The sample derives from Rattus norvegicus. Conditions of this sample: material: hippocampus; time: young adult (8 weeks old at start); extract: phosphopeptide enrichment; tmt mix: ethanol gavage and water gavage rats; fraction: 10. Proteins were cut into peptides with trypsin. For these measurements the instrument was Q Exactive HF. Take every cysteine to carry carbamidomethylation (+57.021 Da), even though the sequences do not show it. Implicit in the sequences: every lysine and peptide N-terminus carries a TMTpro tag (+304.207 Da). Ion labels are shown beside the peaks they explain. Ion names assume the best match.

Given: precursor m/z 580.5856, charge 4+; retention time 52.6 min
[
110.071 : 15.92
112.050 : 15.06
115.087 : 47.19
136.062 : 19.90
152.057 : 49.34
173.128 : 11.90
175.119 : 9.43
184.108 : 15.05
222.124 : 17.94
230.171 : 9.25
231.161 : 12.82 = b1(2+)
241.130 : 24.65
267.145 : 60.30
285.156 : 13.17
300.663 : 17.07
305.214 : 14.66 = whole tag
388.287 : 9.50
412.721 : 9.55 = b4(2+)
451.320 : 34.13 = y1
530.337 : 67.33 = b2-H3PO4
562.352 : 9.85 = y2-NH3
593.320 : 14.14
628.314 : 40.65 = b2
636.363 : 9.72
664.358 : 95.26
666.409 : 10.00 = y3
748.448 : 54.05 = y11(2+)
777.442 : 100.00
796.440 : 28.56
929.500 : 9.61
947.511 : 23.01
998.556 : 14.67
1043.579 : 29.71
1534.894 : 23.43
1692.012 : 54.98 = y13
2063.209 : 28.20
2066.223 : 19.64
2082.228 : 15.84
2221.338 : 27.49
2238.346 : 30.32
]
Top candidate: RS(ph)PVPARPLPPTSQK [very likely]
Calculated mass: 2318.3121 Da | Mass error: +0.5 ppm | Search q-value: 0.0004 | Neutral mass: 2318.313 Da | Residues the ladder does not order: P3-V4, P5-T12, S13-Q14